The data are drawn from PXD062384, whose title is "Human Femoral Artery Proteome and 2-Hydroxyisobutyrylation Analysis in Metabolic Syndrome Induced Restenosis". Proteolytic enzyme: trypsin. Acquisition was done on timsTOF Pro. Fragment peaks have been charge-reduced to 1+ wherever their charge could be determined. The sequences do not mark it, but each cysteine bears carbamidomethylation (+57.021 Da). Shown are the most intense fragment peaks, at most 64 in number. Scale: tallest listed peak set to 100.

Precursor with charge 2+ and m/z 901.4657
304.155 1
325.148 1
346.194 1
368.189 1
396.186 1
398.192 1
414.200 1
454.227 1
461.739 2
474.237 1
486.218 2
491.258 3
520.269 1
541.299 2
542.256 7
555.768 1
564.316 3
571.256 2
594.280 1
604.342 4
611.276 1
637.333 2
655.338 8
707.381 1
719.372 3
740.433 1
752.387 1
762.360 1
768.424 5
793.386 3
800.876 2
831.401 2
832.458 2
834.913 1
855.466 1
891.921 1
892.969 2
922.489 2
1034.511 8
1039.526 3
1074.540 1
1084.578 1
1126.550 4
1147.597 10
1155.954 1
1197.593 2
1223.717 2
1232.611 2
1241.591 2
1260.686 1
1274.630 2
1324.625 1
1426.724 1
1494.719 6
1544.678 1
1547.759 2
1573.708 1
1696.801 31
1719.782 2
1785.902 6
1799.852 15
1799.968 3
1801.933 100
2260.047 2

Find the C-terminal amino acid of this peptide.
Arginine (R)

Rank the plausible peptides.
PGSTAQILSDLDLTSQR, probability 99%

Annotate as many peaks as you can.
1801.933 p+ | 1147.597 y10+ | 655.338 b7+ | 1034.511 y9+ | 542.256 b6+ | 768.424 b8+ | 604.342 y5+ | 719.372 y6+ | 491.258 y4+ | 832.458 y7+ | 892.969 p-NH3++ | 637.333 b7-H2O+ | 396.186 b5-H2O+ | 1260.686 y11+ | 414.200 b5+ | 325.148 b4-H2O+ | 855.466 b9+ | 740.433 a8+ | 474.237 y8++

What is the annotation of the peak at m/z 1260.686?
Peak at m/z 1260.686, assigned y11+: the last 11 residues (ILSDLDLTSQR), charge 1+.

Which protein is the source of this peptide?
Plexin-B2 (PLXNB2, O15031), residues 1519 to 1535.

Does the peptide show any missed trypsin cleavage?
None present.

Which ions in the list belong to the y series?
y4, y5, y6, y7, y8, y9, y10 and y11.